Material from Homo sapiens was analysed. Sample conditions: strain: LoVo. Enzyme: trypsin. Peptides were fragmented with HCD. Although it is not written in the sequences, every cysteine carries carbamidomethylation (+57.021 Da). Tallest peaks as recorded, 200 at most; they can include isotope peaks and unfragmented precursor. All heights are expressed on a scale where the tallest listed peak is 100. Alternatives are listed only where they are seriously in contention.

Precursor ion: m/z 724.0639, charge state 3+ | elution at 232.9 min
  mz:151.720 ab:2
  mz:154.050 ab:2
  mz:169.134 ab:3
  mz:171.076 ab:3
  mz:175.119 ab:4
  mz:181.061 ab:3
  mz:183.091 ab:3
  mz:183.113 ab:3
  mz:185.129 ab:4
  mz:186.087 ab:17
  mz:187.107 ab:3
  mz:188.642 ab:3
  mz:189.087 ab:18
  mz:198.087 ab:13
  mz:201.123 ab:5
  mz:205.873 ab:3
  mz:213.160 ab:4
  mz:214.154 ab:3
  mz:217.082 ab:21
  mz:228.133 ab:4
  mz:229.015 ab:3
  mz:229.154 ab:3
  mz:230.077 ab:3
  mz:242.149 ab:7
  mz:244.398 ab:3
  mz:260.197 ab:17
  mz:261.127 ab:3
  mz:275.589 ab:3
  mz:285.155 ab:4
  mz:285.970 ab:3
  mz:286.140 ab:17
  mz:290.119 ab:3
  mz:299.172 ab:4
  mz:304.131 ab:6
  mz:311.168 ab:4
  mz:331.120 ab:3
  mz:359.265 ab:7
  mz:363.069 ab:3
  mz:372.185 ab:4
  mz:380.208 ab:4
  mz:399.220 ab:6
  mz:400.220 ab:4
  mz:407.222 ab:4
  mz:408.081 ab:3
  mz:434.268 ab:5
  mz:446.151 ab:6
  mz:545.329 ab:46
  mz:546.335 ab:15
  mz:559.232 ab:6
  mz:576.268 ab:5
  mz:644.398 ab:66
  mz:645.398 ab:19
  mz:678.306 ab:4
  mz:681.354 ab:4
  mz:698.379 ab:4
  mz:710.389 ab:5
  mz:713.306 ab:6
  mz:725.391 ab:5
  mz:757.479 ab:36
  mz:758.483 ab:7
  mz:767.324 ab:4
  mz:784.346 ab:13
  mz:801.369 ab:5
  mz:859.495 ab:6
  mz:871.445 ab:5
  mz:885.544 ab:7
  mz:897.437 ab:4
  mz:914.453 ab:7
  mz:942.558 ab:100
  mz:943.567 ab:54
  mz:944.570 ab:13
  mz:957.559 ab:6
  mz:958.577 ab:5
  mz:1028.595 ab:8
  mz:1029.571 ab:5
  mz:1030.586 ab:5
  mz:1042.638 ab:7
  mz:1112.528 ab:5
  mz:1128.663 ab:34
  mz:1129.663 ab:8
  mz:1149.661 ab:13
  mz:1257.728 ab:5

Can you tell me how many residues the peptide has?
Length: 20 residues.

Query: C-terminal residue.
Lysine [K].

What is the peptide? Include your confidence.
SENDLK[+43.0058]ALQSVGQIVGEVLK
Posterior probability: 98%
Close rivals: none

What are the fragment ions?
185.129 is internal AL, 186.087 is internal GQ, 187.107 is internal SV, 189.087 is a2, 213.160 is internal IV, 214.154 is internal LQ-CO, 217.082 is b2, 230.077 is internal ND, 242.149 is internal LQ, 260.197 is y2, 285.155 is internal VGQ, 286.140 is internal VGE, 299.172 is internal GQI, 331.120 is b3, 359.265 is y3, 372.185 is internal QSVG, 400.220 is internal DLK[+43.0058], 434.268 is y8-H2O^2, 446.151 is b4, 545.329 is y5, 546.335 is y5 iso1, 559.232 is b5, 644.398 is y6, 645.398 is y6 iso1, 713.306 is b6-NH3, 757.479 is y7, 758.483 is y7 iso1, 784.346 is b7-NH3, 801.369 is b7, 885.544 is y8, 897.437 is b8-NH3, 914.453 is b8, 942.558 is y9, 943.567 is y9 iso1, 944.570 is y9 iso2, 1112.528 is b10-NH3, 1128.663 is y11, 1129.663 is y11 iso1

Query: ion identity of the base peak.
m/z 942.558 = y9; the last 9 residues (GQIVGEVLK), charge 1+.